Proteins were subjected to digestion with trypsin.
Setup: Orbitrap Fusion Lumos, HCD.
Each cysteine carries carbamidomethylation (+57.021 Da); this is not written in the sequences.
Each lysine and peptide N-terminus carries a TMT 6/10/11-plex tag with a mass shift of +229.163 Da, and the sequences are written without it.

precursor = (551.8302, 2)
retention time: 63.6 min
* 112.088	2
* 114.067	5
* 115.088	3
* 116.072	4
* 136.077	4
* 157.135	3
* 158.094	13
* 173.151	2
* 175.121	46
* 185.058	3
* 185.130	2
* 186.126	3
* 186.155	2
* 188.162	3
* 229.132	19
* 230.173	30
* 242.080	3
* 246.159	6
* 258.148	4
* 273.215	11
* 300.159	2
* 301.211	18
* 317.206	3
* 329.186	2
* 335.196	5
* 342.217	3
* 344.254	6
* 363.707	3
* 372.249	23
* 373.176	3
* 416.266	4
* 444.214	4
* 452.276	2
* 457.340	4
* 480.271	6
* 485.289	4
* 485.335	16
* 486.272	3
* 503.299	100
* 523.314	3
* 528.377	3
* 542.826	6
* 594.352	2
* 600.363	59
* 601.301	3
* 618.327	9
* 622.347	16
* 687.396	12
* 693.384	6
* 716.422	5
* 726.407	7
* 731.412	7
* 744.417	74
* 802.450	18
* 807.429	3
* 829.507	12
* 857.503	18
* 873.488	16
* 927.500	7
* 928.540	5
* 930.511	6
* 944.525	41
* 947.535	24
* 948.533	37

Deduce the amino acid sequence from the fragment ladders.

Precursor (2+) at m/z 551.8302: neutral mass 1101.646 Da.

y series from the C-terminal end, starting value H2O + H+ (19.018):
y1 175.121: +156.103 = R
y2 246.159: +71.038 = A
y4 416.266: +170.107 = tentatively A + V, or G + L/I, order unknown
y5 503.299: +87.033 = S
y6 618.327: +115.028 = D
y7 731.412: +113.085 = L/I
y8 802.450: +71.038 = A
Final y -> MH+: 300.20 = A with the terminal +229.16

b fragments, read from the N-terminus, starting with one proton (1.007):
b1 301.211: +300.204 = A with the terminal +229.16
b2 372.249: +71.038 = A
b3 485.335: +113.086 = L/I
b4 600.363: +115.028 = D
b5 687.396: +87.033 = S
b6 744.417: +57.021 = G
b7 857.503: +113.086 = L/I
b8 928.540: +71.037 = A
Beyond the last b ion, up to the whole peptide (MH+, less water): 156.10 = R

The peptide comes out as AAIDSGIAR, calculated mass 1101.635 Da. Note that the steps do not separate L from I.

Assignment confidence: secure, 99%
Peak assignments: imm(R-NH3) at 112.09, int(AI-CO) at 157.14, y1-NH3 at 158.09, y1 at 175.12, int(AI) at 185.13, y2-NH3 at 229.13, whole tag at 230.17, y2 at 246.16, int(SGI) at 258.15, a1 at 273.22, int(AID) at 300.16, b1 at 301.21, int(SGIA) at 329.19, y3-NH3 at 342.22, a2 at 344.25, b2 at 372.25, int(IDSG) at 373.18, y4 at 416.27, a3 at 457.34, y5-H2O at 485.29, b3 at 485.34, y5-NH3 at 486.27, y5 at 503.30, precursor-H2O 2+ at 542.83, b4 at 600.36, y6-NH3 at 601.30, y6 at 618.33, b5 at 687.40, a6 at 716.42, b6-H2O at 726.41, y7 at 731.41, b6 at 744.42, y8 at 802.45, a7 at 829.51, b7 at 857.50, b8 at 928.54